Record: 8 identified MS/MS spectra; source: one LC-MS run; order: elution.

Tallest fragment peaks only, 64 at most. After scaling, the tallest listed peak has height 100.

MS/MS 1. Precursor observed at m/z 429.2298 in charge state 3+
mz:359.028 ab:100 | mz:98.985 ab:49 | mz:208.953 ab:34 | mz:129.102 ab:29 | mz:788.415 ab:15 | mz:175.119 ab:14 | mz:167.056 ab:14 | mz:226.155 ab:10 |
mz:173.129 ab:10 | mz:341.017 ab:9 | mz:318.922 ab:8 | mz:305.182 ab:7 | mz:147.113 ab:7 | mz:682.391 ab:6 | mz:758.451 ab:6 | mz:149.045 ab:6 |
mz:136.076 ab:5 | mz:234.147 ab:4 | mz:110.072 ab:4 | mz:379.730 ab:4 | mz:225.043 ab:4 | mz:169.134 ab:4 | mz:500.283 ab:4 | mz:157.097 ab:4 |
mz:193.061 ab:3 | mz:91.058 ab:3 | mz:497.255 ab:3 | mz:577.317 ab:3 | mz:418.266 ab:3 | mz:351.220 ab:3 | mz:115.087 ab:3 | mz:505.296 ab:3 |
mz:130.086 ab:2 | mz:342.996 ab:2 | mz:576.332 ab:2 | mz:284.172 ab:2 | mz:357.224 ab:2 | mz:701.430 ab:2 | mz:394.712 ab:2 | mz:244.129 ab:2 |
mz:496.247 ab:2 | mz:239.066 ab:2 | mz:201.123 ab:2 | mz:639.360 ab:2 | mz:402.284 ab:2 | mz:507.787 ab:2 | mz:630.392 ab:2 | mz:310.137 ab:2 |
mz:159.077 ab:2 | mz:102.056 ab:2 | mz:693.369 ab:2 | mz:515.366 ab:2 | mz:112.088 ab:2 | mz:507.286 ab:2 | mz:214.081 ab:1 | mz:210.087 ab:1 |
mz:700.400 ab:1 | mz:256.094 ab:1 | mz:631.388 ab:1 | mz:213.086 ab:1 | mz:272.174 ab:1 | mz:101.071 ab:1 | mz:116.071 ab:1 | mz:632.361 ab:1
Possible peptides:
1. NGTPKPDASIASK (0.90)
Modified residues: none | Calculated monoisotopic mass: 1284.6674 Da | Precursor error: +0.1 ppm | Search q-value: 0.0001 | Neutral mass: 1284.668 Da
Ions assigned: y1 147.113, y2 234.147, y3 305.182, y4 418.266, y5 505.296, y6 576.332, y8 788.415, y8²⁺ 394.712, y10²⁺ 507.286, y1-H2O 129.102, y1-NH3 130.086, y4-NH3²⁺ 201.123, b3-NH3 256.094, y10²⁺ iso1 507.787

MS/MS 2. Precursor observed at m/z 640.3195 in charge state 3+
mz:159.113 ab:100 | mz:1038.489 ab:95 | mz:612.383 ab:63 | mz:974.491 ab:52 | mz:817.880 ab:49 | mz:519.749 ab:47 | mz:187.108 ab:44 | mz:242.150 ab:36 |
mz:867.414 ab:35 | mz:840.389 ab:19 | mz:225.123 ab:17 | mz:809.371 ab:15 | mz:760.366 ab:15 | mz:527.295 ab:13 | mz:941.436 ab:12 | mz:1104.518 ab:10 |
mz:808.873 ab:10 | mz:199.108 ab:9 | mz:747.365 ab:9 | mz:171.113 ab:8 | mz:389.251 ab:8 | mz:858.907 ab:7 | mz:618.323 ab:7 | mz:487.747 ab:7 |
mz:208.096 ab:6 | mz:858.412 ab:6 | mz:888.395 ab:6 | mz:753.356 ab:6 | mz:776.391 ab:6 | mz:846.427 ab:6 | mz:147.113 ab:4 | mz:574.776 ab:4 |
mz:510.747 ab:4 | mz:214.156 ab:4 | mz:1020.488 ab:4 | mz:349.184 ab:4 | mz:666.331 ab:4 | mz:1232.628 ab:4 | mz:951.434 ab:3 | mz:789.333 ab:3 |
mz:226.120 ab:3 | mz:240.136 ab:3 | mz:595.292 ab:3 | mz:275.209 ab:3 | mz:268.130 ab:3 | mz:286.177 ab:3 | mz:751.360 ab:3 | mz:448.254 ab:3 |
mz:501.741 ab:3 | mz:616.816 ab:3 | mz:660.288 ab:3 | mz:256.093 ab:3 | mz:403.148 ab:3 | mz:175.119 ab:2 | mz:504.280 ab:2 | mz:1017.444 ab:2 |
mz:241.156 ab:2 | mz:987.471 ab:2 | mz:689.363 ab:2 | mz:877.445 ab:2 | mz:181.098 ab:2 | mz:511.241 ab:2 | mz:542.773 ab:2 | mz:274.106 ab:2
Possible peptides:
1. SVVNGTEKEEVENDNKK (0.99)
Modified residues: none | Calculated monoisotopic mass: 1917.9280 Da | Precursor error: +4.5 ppm | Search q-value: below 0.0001 | From protein: Protein NCA1 (NCA1, Q9M2V1) | Neutral mass: 1917.937 Da
Ions assigned: y1 147.113, y2 275.209, y3 389.251, y4 504.280, y5 618.323, y6 747.365, y7 846.427, y9 1104.518, y10 1232.628, y10²⁺ 616.816, y13²⁺ 760.366, b2 187.108, b3 286.177, y13-H2O²⁺ 751.360, y14-NH3²⁺ 808.873, y15-NH3²⁺ 858.412, a2 159.113, y14-NH3²⁺ iso1 809.371, y15-NH3²⁺ iso1 858.907

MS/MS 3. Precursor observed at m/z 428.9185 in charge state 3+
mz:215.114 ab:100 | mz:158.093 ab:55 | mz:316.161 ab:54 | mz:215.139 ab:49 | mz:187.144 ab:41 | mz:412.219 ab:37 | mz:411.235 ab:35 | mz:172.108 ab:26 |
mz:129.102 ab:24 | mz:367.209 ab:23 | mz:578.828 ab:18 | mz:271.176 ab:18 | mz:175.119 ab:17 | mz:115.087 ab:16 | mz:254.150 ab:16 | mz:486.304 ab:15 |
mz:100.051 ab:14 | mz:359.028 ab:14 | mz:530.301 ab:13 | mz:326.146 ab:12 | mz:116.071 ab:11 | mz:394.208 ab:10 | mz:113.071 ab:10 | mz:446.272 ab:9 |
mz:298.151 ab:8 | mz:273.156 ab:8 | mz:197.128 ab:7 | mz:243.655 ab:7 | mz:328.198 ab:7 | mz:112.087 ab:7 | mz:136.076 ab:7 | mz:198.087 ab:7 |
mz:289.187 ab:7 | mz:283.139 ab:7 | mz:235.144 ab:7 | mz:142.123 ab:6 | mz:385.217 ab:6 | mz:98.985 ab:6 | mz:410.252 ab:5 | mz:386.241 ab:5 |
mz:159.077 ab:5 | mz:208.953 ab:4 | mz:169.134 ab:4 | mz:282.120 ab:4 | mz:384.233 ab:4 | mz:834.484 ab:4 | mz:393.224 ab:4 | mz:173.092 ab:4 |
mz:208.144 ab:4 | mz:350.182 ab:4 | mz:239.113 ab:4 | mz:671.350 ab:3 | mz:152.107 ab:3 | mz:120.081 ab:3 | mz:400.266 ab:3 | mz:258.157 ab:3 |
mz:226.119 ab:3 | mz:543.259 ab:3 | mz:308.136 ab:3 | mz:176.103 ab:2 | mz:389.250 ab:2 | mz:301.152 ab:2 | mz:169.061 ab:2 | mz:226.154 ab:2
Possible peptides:
1. KPPQGYKPLTR (0.99)
Modified residues: none | Calculated monoisotopic mass: 1283.7350 Da | Precursor error: -1.0 ppm | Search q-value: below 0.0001 | Neutral mass: 1283.734 Da
Ions assigned: y1 175.119, y3 389.250, y4 486.304, y4²⁺ 243.655, y7 834.484, y9²⁺ 530.301, y10²⁺ 578.828, b2 226.154, b6 671.350, y1-NH3 158.093, y2-H2O 258.157, y4-NH3²⁺ 235.144, b2-H2O 208.144, immonium R-NH3 112.087, immonium Y 136.076

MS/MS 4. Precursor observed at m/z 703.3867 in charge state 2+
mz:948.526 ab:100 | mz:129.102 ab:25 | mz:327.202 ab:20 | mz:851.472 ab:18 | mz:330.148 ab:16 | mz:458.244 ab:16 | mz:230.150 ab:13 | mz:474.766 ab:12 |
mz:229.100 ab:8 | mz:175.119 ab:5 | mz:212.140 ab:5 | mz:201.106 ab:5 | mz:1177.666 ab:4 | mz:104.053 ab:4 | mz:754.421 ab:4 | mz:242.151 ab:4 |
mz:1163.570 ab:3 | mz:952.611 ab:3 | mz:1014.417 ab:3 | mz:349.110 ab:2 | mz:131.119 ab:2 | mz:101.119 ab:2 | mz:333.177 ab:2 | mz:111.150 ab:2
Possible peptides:
1. MPTKPPPPSQAVR (0.99)
Modified residues: none | Calculated monoisotopic mass: 1404.7548 Da | Precursor error: +2.9 ppm | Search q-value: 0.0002 | Neutral mass: 1404.759 Da
Ions assigned: y1 175.119, y7 754.421, y8 851.472, y9 948.526, y9²⁺ 474.766, y11 1177.666, b2 229.100, b3 330.148, b4 458.244, a2 201.106, int TK-H2O 212.140, int TK 230.150, int PTK 327.202, immonium M 104.053

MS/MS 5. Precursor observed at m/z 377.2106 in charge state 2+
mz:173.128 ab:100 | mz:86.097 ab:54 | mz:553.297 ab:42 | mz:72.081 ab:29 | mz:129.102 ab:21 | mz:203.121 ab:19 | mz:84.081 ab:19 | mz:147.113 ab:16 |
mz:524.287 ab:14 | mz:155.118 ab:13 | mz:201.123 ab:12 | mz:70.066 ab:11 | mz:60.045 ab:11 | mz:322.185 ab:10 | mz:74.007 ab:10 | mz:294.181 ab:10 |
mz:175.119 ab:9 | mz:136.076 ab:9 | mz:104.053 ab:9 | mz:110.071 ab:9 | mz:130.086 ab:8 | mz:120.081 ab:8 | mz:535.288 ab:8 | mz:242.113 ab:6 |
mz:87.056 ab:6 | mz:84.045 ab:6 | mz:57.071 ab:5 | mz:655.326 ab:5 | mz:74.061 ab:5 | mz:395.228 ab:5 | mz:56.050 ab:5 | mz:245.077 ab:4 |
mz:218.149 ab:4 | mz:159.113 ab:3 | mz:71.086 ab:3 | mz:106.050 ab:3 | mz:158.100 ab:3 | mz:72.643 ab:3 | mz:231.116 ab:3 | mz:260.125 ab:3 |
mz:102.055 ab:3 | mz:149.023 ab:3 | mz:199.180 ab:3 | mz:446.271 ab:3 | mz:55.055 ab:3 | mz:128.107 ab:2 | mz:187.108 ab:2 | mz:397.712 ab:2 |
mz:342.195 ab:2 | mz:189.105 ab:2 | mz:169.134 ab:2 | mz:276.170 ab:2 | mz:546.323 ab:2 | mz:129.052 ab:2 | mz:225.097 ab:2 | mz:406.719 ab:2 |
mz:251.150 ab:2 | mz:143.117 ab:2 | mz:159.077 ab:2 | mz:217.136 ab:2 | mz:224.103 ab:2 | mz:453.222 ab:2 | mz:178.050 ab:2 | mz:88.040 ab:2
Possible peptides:
1. SLGTTFK (0.95)
Modified residues: none | Calculated monoisotopic mass: 752.4069 Da | Precursor error: -0.3 ppm | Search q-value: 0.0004 | From protein: ATP synthase protein MI25 (ATP4, Q04613) | Neutral mass: 752.407 Da
Ions assigned: y1 147.113, y2 294.181, y3 395.228, y5 553.297, b2 201.123, y1-H2O 129.102, y1-NH3 130.086, y2-H2O 276.170, y5-H2O 535.288, a1 60.045, a2 173.128, int GT 159.077, int GTT-H2O 242.113, int GTT 260.125, immonium T 74.061, immonium K-NH3 84.081, immonium L/I 86.097, immonium F 120.081

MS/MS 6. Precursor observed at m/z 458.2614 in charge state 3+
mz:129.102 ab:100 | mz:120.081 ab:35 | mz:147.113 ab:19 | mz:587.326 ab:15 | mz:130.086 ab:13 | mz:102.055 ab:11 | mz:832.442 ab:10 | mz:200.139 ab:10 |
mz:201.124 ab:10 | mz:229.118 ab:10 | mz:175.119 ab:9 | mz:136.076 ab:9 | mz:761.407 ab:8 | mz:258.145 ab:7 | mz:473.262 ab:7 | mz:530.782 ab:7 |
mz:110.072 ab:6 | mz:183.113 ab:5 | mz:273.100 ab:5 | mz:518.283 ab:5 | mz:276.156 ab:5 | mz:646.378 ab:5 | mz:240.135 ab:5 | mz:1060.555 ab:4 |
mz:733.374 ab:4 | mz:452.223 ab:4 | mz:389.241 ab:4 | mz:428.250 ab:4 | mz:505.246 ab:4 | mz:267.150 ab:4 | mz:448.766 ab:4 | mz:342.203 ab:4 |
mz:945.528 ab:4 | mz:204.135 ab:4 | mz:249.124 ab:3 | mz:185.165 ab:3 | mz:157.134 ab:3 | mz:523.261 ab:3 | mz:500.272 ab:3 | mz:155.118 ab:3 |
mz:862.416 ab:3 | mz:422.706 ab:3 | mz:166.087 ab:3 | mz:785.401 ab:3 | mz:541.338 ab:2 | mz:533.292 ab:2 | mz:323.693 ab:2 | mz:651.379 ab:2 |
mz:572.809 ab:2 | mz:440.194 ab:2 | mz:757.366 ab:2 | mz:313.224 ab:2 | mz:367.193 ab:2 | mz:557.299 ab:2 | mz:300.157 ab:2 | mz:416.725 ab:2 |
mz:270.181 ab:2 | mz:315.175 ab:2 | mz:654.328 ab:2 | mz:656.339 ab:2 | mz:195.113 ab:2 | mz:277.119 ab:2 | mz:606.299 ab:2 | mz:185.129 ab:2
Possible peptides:
1. AKLDLADKELEK (0.99)
Modified residues: none | Calculated monoisotopic mass: 1371.7609 Da | Precursor error: +1.0 ppm | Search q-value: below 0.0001 | Neutral mass: 1371.762 Da
Ions assigned: y1 147.113, y2 276.156, y3 389.241, y4 518.283, y5 646.378, y5²⁺ 323.693, y6 761.407, y7 832.442, y7²⁺ 416.725, y8 945.528, y8²⁺ 473.262, y9 1060.555, y9²⁺ 530.782, y10²⁺ 587.326, b2 200.139, b3 313.224, b4 428.250, b5 541.338, y1-H2O 129.102, y1-NH3 130.086, y2-H2O 258.145, y4-H2O 500.272, b2-NH3 183.113, int DLA 300.157, int LDL 342.203, immonium E 102.055

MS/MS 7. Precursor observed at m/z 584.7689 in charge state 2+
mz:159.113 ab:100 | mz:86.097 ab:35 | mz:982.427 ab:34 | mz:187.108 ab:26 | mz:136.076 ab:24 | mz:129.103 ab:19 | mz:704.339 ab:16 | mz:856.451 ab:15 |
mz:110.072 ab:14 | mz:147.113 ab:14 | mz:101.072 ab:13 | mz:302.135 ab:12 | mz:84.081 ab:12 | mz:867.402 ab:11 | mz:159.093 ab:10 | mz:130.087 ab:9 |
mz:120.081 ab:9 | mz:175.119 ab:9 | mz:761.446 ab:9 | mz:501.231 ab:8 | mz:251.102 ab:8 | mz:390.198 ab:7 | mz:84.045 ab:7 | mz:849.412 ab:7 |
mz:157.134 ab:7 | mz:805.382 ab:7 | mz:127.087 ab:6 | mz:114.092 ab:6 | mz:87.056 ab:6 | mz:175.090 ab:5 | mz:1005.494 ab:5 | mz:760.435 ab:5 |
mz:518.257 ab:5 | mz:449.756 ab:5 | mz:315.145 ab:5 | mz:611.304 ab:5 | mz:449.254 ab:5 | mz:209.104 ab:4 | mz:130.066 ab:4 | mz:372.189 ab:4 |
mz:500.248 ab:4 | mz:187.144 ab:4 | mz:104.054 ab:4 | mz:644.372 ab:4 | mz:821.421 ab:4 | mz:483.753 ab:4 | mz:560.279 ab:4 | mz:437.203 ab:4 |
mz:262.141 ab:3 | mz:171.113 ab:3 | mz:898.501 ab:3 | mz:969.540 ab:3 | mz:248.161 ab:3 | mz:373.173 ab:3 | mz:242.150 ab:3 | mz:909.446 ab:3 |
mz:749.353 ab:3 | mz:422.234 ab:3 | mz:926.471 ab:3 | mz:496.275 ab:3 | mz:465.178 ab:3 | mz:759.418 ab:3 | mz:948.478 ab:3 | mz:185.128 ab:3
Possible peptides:
1. SVDYWQQDK (0.99)
Modified residues: none | Calculated monoisotopic mass: 1167.5197 Da | Precursor error: +3.1 ppm | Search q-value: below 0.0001 | Neutral mass: 1167.523 Da
Ions assigned: y1 147.113, y2 262.141, y3 390.198, y4 518.257, y5 704.339, y6 867.402, y7 982.427, b2 187.108, b3 302.135, y1-H2O 129.103, y1-NH3 130.087, y3-H2O 372.189, y3-NH3 373.173, y4-H2O 500.248, y4-NH3 501.231, a2 159.113, int WQ 315.145, int DYW 465.178, immonium Q-NH3 84.045, immonium K-NH3 84.081, immonium Q 101.072, immonium Y 136.076, immonium W 159.093

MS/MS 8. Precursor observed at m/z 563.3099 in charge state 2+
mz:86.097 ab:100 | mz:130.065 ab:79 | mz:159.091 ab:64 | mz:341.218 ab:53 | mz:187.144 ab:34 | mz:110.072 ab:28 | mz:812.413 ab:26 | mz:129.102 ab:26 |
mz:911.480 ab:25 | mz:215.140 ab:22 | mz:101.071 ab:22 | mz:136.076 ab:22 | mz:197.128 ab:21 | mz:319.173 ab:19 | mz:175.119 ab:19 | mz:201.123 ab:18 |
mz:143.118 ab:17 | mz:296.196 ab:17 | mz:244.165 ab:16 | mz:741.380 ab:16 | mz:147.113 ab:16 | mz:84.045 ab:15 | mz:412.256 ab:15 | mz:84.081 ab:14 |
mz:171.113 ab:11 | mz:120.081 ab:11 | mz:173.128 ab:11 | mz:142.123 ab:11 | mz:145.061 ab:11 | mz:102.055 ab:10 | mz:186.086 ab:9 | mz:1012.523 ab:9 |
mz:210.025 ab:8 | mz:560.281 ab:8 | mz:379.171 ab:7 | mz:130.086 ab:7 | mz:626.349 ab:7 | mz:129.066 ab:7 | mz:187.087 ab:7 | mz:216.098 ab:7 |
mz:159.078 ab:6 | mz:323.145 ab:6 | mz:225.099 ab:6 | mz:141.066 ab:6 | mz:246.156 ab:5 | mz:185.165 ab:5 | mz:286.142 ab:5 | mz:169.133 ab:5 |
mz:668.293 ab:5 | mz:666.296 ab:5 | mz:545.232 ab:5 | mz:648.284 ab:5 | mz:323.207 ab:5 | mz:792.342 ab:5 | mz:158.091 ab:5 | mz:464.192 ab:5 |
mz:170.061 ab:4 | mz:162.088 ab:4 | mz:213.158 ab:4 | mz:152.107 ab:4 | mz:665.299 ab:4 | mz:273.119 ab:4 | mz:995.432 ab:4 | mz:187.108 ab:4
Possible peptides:
1. LTVADVDAPPK (0.99)
Modified residues: none | Calculated monoisotopic mass: 1124.6077 Da | Precursor error: -2.2 ppm | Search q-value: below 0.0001 | Neutral mass: 1124.605 Da
Ions assigned: y1 147.113, y2 244.165, y3 341.218, y4 412.256, y6 626.349, y7 741.380, y8 812.413, y9 911.480, y10 1012.523, b2 215.140, y1-H2O 129.102, y1-NH3 130.086, y3-H2O 323.207, b2-H2O 197.128, b3-H2O 296.196, a2 187.144, immonium K-NH3 84.081, immonium L/I 86.097

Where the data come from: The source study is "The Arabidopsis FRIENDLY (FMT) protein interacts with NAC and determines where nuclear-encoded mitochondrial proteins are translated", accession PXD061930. Sampled organism(s): Arabidopsis thaliana. The study asks which proteins are near the Arabidopsis FRIENDLY (FMT) protein during translation, using TurboID proximity labelling. Seedlings expressing Turbo-FMT or the Turbo-YFP control were labelled with biotin, with or without prior cycloheximide to block translation. Biotinylated proteins were purified and identified by LC-MS/MS. Seedlings grown 8 days in liquid medium, labelled 6 h with 100 µM biotin (optionally 1 h cycloheximide pre-treatment); streptavidin purification of biotinylated proteins, on-bead trypsin digestion; EASY-nLC 1000 with Q Exactive Plus. The sample: material: seedlings; time: 8 days growth, 6 h biotin labelling; medium: liquid medium; extract: streptavidin-purified biotinylated proteins, on-bead trypsin digest. Proteins were cut into peptides with trypsin. Spectra were acquired on Q Exactive Plus.